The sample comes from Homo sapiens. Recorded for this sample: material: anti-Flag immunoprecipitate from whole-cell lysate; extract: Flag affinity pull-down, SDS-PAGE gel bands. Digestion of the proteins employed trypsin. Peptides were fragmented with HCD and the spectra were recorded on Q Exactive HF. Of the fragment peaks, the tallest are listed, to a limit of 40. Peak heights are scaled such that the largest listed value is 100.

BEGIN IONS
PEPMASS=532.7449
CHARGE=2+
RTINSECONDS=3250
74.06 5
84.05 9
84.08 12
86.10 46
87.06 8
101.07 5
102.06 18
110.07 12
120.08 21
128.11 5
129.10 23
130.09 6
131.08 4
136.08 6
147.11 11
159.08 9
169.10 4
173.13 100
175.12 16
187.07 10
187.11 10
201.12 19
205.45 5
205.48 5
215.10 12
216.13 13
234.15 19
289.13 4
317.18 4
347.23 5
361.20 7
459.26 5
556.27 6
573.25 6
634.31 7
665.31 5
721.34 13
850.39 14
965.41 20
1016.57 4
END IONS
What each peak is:
mz,ion
175.12,y1 +R
361.20,y2 +W
634.31,y4 +C(+71.04)V
721.34,y5 +S
850.39,y6 +E
965.41,y7 +D
215.10,b2 +VD
187.11,a2
84.05,imm(E-H2O)
102.06,imm(E)
Best hit: VDESC(+71.04)VWR 75%
Neutral mass: 1063.475 Da